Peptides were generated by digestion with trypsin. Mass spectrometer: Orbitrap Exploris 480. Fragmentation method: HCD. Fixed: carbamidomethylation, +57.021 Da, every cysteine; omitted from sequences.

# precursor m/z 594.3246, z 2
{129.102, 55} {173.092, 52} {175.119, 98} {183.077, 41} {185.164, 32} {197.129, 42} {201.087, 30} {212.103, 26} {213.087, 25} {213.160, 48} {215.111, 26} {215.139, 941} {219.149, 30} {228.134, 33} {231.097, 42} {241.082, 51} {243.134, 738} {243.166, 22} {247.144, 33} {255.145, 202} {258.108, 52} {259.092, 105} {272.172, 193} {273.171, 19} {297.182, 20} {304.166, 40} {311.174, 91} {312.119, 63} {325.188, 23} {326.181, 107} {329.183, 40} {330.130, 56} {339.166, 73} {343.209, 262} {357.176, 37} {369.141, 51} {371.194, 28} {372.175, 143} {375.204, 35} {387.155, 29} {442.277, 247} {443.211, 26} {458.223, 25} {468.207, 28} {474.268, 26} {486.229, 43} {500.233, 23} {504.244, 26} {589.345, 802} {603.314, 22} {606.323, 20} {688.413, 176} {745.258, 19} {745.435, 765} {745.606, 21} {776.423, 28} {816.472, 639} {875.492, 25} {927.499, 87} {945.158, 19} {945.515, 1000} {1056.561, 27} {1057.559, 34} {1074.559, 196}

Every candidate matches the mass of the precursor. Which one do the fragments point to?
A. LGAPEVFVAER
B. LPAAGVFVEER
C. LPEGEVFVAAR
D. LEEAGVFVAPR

Answer: D
Matched b and y ions: 6 for A, 3 for B, 2 for C and 14 for D.

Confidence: 99%
Ion assignments:
EA-CO internal	173.092
y1	175.119
EA-H2O internal	183.077
EA internal	201.087
a2	215.139
VF-CO internal	219.149
AGV internal	228.134
EE-CO internal	231.097
EE-H2O internal	241.082
b2	243.134
VF internal	247.144
y2-NH3	255.145
EAG internal	258.108
EE internal	259.092
y2	272.172
GVF internal	304.166
EEA-H2O internal	312.119
y3-NH3	326.181
EEA internal	330.130
y3	343.209
EAGV internal	357.176
b3	372.175
AGVF internal	375.204
y4	442.277
b4	443.211
b5	500.233
y5	589.345
y6	688.413
y7	745.435
y8	816.472
y9-H2O	927.499
y9	945.515
y10	1074.559